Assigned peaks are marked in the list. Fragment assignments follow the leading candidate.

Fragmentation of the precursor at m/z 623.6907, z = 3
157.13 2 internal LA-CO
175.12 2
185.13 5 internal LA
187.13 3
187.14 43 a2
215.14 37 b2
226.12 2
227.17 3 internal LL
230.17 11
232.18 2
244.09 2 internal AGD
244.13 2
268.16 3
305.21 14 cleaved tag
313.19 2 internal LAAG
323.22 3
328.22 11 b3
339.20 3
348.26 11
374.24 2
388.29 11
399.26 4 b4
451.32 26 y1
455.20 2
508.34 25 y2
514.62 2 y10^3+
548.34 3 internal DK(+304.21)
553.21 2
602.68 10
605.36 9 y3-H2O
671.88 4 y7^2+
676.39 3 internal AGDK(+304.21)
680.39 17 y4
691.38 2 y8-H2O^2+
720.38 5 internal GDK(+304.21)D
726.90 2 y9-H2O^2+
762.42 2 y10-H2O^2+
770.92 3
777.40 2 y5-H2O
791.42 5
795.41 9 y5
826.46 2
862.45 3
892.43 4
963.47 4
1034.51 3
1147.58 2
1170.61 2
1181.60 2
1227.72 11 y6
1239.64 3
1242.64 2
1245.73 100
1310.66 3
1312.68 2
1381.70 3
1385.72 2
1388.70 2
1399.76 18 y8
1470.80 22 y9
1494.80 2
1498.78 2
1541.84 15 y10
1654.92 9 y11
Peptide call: TLLAAGDK(+304.21)DGDGK(+304.21) [99%]
Calculated monoisotopic mass: 1868.0500 Da; Share of listed intensity explained: 59%; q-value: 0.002; Taxon: Mus musculus; Order not shown by the fragments: T1-L2, G10-D11

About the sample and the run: The specimen is from Mus musculus. Experimental condition: strain: C57BL/6J; genotype: wild type; mixed in run: ages 6, 15, 24 and 30 months. The peptides come from proteins digested with trypsin. Acquired on Orbitrap Fusion Lumos.